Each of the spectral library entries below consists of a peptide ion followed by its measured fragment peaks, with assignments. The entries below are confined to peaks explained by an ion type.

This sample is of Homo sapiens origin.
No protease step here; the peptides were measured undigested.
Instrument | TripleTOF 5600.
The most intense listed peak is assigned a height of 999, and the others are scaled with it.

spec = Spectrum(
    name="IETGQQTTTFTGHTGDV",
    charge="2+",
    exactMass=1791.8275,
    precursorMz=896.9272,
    msms=[(269.125, 579, "internal TGQ-H2O"), (287.130, 765, "internal TGQ"), (528.238, 702, "y5"), (567.263, 526, "y6-H2O"), (686.306, 656, "y7"), (775.830, 450, "y15²⁺"), (833.400, 458, "y8"), (934.438, 943, "y9"), (943.422, 709, "b9-NH3"), (960.458, 356, "b9"), (1035.475, 607, "y10"), (1136.517, 999, "y11"), (1247.524, 515, "y12-NH3"), (1392.603, 401, "y13"), (1432.619, 580, "y14-NH3")]
)
Confidence: 0.99

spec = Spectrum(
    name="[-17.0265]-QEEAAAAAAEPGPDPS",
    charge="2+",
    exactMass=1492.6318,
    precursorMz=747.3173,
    msms=[(203.102, 626, "y2"), (213.092, 143, "a2"), (241.080, 363, "b2"), (270.106, 211, "internal GPD"), (342.131, 72, "a3"), (367.162, 758, "internal PGPD"), (370.120, 310, "b3"), (413.158, 60, "a4"), (423.151, 127, "b4-H2O"), (441.168, 576, "b4"), (512.196, 545, "b5"), (569.259, 999, "y6"), (583.233, 494, "b6"), (654.270, 439, "b7"), (698.292, 125, "y7"), (725.314, 199, "b8"), (911.418, 78, "y10")]
)
Confidence: 0.90